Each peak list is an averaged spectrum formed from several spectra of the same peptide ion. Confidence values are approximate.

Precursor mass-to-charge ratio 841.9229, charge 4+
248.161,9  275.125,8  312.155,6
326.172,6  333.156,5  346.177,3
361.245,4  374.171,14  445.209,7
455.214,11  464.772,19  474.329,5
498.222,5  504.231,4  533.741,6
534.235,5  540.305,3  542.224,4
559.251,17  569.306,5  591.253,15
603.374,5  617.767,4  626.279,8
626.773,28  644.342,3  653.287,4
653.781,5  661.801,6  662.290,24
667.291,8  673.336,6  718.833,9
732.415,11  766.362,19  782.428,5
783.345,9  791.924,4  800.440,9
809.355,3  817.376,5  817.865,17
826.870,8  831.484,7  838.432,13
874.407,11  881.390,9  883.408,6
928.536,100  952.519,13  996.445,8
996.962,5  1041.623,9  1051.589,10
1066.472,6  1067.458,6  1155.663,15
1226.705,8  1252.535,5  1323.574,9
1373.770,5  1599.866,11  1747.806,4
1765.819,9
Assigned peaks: y2 +TK 248.161, y3 +I 361.245, y4 +L 474.329, y5 +E 603.374, y6 +E 732.415, y7 +V 831.484, y8 +P 928.536, y8^2 464.772, y9 +L 1041.623, y10 +N 1155.663, y11 +A 1226.705, y12 +F 1373.770, y14 +PE 1599.866, y14^2 800.440, b2 +HH 275.125, b4 +QT 504.231, b5 +Y 667.291, b6 +V 766.362, b7 +N(deam) 881.390, b8^2 +N 498.222, b9 +A 1066.472, b9^2 533.741, b10^2 +N(deam) 591.253, b11 +A 1252.535, b11^2 626.773, b12 +A 1323.574, b12^2 662.290, b13^2 +L 718.833, b15^2 +ES 826.870, b16 +L 1765.819, b16^2 883.408, y14-17^2 791.924, b11-18^2 617.767, b12-18^2 653.287, b12-17^2 653.781, b15-18^2 817.865, b16-18 1747.806, b16-18^2 874.407, int PVE 326.172, int FAN 333.156, int PEF 374.171, int PEFA 445.209, int PVEE 455.214, int PEFAN 559.251, b9^2 13C 534.235, b9 13C 1067.458
Peptide: HHQTYVN(deam)NAN(deam)AALESLPEFANLPVEELITK
Probability: 0.80
Could also be: HHQTYVNN(deam)AN(deam)AALESLPEFANLPVEELITK (0.15); HHQTYVN(deam)N(deam)ANAALESLPEFANLPVEELITK (0.05)
Source protein: Superoxide dismutase [Mn] (sodA, P00448)

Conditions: Source organism: Escherichia coli. For these spectra the fragmentation method was HCD.